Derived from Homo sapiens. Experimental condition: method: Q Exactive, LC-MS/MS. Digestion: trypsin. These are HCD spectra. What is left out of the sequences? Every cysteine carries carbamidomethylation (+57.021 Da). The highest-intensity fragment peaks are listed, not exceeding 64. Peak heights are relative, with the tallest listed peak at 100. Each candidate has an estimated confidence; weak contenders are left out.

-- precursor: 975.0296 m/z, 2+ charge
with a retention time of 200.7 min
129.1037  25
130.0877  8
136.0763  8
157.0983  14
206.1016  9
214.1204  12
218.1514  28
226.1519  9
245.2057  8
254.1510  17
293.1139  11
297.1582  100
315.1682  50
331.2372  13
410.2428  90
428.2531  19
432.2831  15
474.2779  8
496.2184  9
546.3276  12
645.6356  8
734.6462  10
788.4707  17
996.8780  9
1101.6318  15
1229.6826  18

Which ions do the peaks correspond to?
{"y2 +AK": 218.1514, "y3 +I": 331.2372, "y4 +T": 432.2831, "y5 +N": 546.3276, "y10": 1101.6318, "y12 +GA": 1229.6826, "b1 +[Carbamyl]-I": 157.0983, "b2 +G": 214.1204, "b3 +T": 315.1682, "b4 +I": 428.2531, "y1-NH3": 130.0877, "b3-H2O": 297.1582, "b4-H2O": 410.2428, "a1": 129.1037, "int(YE)": 293.1139, "imm(Y)": 136.0763}

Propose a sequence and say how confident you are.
{"[Carbamyl]-IGTIYEGASNIQLNTIAK": "confident"}